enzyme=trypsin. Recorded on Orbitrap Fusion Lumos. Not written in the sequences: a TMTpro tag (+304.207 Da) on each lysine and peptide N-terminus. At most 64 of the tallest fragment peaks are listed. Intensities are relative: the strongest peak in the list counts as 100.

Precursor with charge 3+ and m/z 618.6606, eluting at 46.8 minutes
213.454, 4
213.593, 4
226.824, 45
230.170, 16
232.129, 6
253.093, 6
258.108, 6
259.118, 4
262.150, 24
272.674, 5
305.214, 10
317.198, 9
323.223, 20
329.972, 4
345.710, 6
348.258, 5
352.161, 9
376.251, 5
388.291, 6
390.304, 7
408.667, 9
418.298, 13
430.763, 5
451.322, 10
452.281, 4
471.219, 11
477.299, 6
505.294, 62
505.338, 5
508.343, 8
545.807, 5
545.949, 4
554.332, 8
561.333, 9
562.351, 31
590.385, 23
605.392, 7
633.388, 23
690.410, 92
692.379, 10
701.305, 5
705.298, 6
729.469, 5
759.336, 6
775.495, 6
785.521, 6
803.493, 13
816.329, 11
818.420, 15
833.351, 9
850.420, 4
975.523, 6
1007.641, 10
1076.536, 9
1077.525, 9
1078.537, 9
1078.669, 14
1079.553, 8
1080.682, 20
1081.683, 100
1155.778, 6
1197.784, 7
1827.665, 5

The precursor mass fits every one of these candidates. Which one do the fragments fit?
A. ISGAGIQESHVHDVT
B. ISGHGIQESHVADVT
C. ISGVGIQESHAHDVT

A, i.e. ISGAGIQESHVHDVT.

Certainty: very high
Fragment ions: 305.214 [whole tag], 352.161 [internal-VHD], 390.304 [a1], 418.298 [b1], 471.219 [y4], 562.351 [b3], 605.392 [a4], 633.388 [b4], 690.410 [b5], 692.379 [b11++], 775.495 [a6], 803.493 [b6], 818.420 [b13++]